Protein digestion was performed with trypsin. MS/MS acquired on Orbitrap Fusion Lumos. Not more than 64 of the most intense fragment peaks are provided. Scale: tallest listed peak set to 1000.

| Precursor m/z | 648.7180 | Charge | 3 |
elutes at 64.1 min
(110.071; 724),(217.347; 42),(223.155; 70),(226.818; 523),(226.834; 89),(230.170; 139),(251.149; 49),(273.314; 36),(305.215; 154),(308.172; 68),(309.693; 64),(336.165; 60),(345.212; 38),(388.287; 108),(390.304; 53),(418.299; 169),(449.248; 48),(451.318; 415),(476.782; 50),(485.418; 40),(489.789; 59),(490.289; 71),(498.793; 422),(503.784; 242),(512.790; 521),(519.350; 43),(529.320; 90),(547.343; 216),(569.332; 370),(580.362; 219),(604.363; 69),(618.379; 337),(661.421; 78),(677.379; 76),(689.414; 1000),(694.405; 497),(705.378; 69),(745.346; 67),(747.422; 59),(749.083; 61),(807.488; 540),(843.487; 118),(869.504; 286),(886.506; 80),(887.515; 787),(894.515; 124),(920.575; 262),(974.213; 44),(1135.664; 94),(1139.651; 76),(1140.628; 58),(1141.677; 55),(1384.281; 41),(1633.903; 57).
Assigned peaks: [(110.071, "immonium H"), (223.155, "internal HL-CO"), (251.149, "internal HL"), (305.215, "whole tag"), (336.165, "internal PTH"), (390.304, "a1"), (418.299, "b1"), (449.248, "internal PTHL"), (451.318, "y1"), (503.784, "b7-H2O^2"), (512.790, "b7^2"), (519.350, "a2"), (529.320, "y6^2"), (547.343, "b2"), (569.332, "b8^2"), (580.362, "y2"), (618.379, "b3"), (661.421, "a4"), (677.379, "y3-NH3"), (689.414, "b4"), (694.405, "y3"), (747.422, "b11^2"), (807.488, "y4"), (869.504, "b6-H2O"), (887.515, "b6"), (920.575, "y5")]
Peptide call: (+304.21)-IEAAPTHLLNEK(+304.21), probability 0.99
Mods: a TMTpro tag on the N-terminus and a TMTpro tag on K12
Calculated monoisotopic mass: 1943.1337 Da
Precursor mass error: -0.8 ppm
Intensity explained: 73%
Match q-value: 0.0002
Neutral mass: 1943.132 Da